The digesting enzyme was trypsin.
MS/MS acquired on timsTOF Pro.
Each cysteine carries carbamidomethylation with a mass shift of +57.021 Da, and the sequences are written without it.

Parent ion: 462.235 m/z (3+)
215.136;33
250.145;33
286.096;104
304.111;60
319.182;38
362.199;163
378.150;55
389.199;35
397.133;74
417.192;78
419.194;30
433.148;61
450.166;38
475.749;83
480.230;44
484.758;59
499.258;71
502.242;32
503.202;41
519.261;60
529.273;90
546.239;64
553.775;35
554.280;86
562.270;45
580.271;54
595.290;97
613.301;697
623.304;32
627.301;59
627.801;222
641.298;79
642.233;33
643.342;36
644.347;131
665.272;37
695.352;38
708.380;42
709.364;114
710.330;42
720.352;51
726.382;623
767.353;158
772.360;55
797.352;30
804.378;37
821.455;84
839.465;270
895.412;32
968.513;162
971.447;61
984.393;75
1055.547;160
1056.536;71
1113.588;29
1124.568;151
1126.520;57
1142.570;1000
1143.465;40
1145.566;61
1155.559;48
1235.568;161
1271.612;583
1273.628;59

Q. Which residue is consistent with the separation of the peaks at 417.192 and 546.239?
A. The observed gap, 129.047, agrees with the residue mass of glutamate (E), 129.043.

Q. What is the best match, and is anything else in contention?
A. LESSEIINHNTK, probability 99%

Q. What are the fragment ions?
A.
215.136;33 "a2"
250.145;33 "none"
286.096;104 "none"
304.111;60 "internal ESS"
319.182;38 "none"
362.199;163 "y3"
378.150;55 "none"
389.199;35 "a4"
397.133;74 "none"
417.192;78 "b4"
419.194;30 "none"
433.148;61 "none"
450.166;38 "none"
475.749;83 "y8-H2O²⁺"
480.230;44 "none"
484.758;59 "y8²⁺"
499.258;71 "y4"
502.242;32 "none"
503.202;41 "none"
519.261;60 "none"
529.273;90 "none"
546.239;64 "b5"
553.775;35 "none"
554.280;86 "none"
562.270;45 "none"
580.271;54 "none"
595.290;97 "y5-H2O"
613.301;697 "y5"
623.304;32 "none"
627.301;59 "y11-H2O²⁺"
627.801;222 "y11-NH3²⁺"
641.298;79 "none"
642.233;33 "none"
643.342;36 "none"
644.347;131 "none"
665.272;37 "none"
695.352;38 "none"
708.380;42 "y6-H2O"
709.364;114 "y6-NH3"
710.330;42 "none"
720.352;51 "none"
726.382;623 "y6"
767.353;158 "none"
772.360;55 "none"
797.352;30 "none"
804.378;37 "none"
821.455;84 "y7-H2O"
839.465;270 "y7"
895.412;32 "none"
968.513;162 "y8"
971.447;61 "none"
984.393;75 "none"
1055.547;160 "y9"
1056.536;71 "none"
1113.588;29 "none"
1124.568;151 "y10-H2O"
1126.520;57 "none"
1142.570;1000 "y10"
1143.465;40 "none"
1145.566;61 "none"
1155.559;48 "none"
1235.568;161 "none"
1271.612;583 "y11"
1273.628;59 "none"

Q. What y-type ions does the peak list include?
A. y3, y4, y5, y6, y7, y8, y9, y10 and y11.